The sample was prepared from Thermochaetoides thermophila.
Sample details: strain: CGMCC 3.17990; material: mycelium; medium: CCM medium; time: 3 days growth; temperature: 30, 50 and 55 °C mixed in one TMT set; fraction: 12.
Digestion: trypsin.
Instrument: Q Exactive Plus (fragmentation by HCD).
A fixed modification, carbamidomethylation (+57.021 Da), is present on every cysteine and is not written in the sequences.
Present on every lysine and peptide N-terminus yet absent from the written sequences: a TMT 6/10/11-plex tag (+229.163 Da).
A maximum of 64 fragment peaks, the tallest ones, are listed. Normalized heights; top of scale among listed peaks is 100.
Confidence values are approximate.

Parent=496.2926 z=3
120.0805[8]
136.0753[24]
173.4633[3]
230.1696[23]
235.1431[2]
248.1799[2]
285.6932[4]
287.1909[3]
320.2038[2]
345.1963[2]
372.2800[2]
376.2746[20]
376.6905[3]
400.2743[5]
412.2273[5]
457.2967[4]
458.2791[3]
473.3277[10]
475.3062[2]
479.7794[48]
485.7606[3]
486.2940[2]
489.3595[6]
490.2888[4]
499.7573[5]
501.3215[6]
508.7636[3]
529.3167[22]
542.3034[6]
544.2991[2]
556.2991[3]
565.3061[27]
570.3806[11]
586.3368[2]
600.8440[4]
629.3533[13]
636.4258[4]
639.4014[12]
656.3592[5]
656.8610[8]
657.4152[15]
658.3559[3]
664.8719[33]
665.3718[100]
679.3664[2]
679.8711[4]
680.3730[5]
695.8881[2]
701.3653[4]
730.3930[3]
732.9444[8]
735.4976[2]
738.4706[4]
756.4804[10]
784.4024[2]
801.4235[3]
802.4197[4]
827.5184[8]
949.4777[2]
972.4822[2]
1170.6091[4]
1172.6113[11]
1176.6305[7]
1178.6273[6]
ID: no peptide assigned
Neutral mass: 1485.856 Da